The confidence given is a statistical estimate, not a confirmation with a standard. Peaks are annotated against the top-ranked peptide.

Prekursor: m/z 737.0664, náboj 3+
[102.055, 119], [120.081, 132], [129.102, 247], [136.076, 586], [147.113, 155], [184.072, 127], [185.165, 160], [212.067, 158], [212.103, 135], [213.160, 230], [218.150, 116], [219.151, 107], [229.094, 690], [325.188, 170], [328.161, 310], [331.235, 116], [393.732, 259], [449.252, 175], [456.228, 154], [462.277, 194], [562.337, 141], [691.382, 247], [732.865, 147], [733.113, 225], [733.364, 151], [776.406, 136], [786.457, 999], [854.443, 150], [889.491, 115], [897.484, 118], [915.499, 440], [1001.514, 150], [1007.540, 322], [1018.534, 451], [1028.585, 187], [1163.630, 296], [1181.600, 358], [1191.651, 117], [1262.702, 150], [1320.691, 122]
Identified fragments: Imm-E (102.055), y1-H2O (129.102), Imm-Y (136.076), y1 (147.113), b2-NH3 (212.067), internal PN (212.103), y2 (218.150), b2 (229.094), internal PNI (325.188), b3 (328.161), y3 (331.235), y7(2+) (393.732), y8-H2O(2+) (449.252), internal PNIM (456.228), y4 (462.277), internal PTHLI (562.337), internal PTHLIE (691.382), b7 (776.406), y7 (786.457), b8 (889.491), y8-H2O (897.484), y8 (915.499), b9-NH3 (1001.514), b9 (1018.534), y9 (1028.585), b10 (1181.600), y10 (1191.651), y11 (1320.691)
Proposed sequence: NNVPTHLIEYIEPNIMIAK - 99%
Modifications: none | Elemental formula: C100H161N25O29S | Calculated mass: 2208.1613 Da | Intensity explained: 77% | Cleavages seen: 12 of 18 | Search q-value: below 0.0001 | Protein match: Phosphoribosylaminoimidazole-succinocarboxamide synthase (purC, Q6LZT3) | Neutral mass: 2208.177 Da | Order taken from the database: P4-L7, P13-I15

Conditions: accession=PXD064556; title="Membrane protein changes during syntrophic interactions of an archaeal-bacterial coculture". Organisms in this study: Nitratidesulfovibrio vulgaris str. Hildenborough and Methanococcus maripaludis S2. The sample: treatment: monoculture; material: whole cells; medium: CCMA medium, anaerobic, 37 °C; time: stationary phase. Digestion enzyme: trypsin. The instrument was Orbitrap Exploris 480, and the fragmentation method was HCD.